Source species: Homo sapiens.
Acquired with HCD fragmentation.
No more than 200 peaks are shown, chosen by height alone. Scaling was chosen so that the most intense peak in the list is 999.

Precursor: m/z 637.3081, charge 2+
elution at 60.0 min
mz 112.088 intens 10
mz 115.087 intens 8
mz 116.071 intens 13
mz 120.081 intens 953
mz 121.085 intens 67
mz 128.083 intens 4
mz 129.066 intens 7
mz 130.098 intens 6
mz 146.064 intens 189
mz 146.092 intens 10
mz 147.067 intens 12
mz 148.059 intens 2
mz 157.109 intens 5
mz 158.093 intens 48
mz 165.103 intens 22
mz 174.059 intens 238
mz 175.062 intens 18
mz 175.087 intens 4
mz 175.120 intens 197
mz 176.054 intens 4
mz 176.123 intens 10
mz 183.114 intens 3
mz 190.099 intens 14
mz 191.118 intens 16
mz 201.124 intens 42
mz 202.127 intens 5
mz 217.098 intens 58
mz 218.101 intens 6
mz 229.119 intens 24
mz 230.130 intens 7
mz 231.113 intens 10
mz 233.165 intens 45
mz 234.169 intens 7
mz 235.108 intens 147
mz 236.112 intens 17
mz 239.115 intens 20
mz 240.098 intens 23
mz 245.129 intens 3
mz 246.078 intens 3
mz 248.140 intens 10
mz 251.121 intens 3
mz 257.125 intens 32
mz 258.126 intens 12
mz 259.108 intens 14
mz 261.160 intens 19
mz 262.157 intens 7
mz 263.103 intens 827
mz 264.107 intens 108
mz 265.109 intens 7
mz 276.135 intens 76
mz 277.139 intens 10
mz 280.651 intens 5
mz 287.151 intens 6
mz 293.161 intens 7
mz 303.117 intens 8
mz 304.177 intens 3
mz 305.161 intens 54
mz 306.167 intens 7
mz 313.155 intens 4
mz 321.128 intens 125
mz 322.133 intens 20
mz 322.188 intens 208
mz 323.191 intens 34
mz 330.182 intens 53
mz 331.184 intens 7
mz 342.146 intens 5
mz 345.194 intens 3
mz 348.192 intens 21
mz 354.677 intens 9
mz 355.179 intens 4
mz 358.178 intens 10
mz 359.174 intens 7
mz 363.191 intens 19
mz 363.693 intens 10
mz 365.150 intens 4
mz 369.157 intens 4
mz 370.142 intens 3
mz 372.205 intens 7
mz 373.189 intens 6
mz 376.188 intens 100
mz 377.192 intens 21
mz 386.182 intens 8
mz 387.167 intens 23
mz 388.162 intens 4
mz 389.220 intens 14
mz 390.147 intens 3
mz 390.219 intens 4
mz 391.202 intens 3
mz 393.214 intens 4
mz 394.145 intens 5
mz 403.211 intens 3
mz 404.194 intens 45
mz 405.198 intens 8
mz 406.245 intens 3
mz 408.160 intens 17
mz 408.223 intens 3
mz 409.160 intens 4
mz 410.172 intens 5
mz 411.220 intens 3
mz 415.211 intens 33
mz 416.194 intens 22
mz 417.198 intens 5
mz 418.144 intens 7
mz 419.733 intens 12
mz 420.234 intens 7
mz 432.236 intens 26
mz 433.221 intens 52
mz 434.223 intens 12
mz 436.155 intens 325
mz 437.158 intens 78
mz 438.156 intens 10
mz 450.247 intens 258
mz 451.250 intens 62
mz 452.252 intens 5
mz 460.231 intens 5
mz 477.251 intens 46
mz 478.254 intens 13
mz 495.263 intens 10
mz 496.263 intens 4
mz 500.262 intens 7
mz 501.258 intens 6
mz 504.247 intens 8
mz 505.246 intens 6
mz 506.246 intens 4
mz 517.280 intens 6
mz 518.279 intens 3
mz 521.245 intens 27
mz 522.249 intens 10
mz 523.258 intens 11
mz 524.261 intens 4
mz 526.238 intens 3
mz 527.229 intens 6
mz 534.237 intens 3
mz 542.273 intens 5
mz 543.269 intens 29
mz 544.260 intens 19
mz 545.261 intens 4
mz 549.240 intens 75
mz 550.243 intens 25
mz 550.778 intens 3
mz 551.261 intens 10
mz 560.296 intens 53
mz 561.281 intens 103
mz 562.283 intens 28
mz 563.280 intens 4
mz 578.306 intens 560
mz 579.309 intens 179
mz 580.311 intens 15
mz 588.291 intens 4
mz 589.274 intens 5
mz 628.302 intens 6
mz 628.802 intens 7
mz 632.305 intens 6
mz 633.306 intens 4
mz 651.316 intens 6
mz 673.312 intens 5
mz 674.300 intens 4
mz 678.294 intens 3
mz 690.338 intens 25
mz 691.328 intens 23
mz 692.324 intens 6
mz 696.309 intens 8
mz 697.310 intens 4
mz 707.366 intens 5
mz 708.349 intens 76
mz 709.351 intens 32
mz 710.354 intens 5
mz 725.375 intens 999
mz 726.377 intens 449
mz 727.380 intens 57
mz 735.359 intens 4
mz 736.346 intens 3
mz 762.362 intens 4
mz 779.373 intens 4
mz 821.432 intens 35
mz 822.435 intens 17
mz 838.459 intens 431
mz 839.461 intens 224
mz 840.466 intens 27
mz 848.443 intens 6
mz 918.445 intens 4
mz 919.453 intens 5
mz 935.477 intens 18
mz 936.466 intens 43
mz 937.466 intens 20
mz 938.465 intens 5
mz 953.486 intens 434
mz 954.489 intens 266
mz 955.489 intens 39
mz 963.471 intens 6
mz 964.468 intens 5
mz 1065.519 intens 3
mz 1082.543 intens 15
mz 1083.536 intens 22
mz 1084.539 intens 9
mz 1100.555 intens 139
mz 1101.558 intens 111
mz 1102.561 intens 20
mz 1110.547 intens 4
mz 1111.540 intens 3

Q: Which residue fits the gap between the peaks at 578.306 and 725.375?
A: That is a gap of 147.069, so it matches phenylalanine (F) (residue mass 147.068).

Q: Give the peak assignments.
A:
112.088	R-NH3 immonium
120.081	F immonium
121.085	F immonium isotope
146.064	a1
147.067	a1 isotope
157.109	y1-H2O
158.093	y1-NH3
174.059	b1
175.062	b1 isotope
175.120	y1
176.123	y1 isotope
201.124	DL-CO internal
202.127	DL-CO internal isotope
229.119	DL internal
233.165	LF-CO internal
234.169	LF-CO internal isotope
235.108	FD-CO internal
236.112	FD-CO internal isotope
248.140	FQ-CO internal
257.125	QQ internal
258.126	QQ internal isotope
261.160	LF internal
263.103	FD internal
264.107	FD internal isotope
265.109	FD internal 2nd isotope
276.135	FQ internal
277.139	FQ internal isotope
303.117	b2-H2O
304.177	y2-H2O
305.161	y2-NH3
306.167	y2-NH3 isotope
321.128	b2
322.133	b2 isotope
322.188	y2
323.191	y2 isotope
354.677	y5-NH3^2
355.179	y5-NH3^2 isotope
363.191	y5^2
363.693	y5^2 isotope
376.188	FDL internal
377.192	FDL internal isotope
389.220	LFQ internal
390.219	LFQ internal isotope
404.194	FQQ internal
405.198	FQQ internal isotope
408.160	a3
409.160	a3 isotope
411.220	y6-NH3^2
418.144	b3-H2O
419.733	y6^2
420.234	y6^2 isotope
432.236	y3-H2O
433.221	y3-NH3
434.223	y3-NH3 isotope
436.155	b3
437.158	b3 isotope
450.247	y3
451.250	y3 isotope
452.252	y3 2nd isotope
477.251	y7^2
504.247	DLFQ internal
505.246	DLFQ internal isotope
506.246	DLFQ internal 2nd isotope
517.280	LFQQ internal
518.279	LFQQ internal isotope
521.245	a4
522.249	a4 isotope
523.258	FDLF internal
524.261	FDLF internal isotope
542.273	y8-NH3^2
549.240	b4
550.243	b4 isotope
550.778	y8^2
551.261	FQQF internal
560.296	y4-H2O
561.281	y4-NH3
562.283	y4-NH3 isotope
578.306	y4
579.309	y4 isotope
580.311	y4 2nd isotope
628.302	precursor-H2O^2
628.802	precursor-H2O^2 isotope
678.294	b5-H2O
696.309	b5
697.310	b5 isotope
708.349	y5-NH3
709.351	y5-NH3 isotope
710.354	y5-NH3 2nd isotope
725.375	y5
726.377	y5 isotope
727.380	y5 2nd isotope
821.432	y6-NH3
822.435	y6-NH3 isotope
838.459	y6
839.461	y6 isotope
840.466	y6 2nd isotope
935.477	y7-H2O
936.466	y7-NH3
937.466	y7-NH3 isotope
938.465	y7-NH3 2nd isotope
953.486	y7
954.489	y7 isotope
955.489	y7 2nd isotope
1082.543	y8-H2O
1083.536	y8-NH3
1084.539	y8-NH3 isotope
1100.555	y8
1101.558	y8 isotope
1102.561	y8 2nd isotope

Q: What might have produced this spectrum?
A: (ac)-MFDLFQQFR
Estimated confidence: 0.99

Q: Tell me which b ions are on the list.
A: b1, b2, b3, b4 and b5.

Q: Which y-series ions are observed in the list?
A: y1, y2, y3, y4, y5, y6, y7 and y8.

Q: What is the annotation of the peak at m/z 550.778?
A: The peak at m/z 550.778 comes from y8^2, that is, the last 8 residues (FDLFQQFR), charge 2+.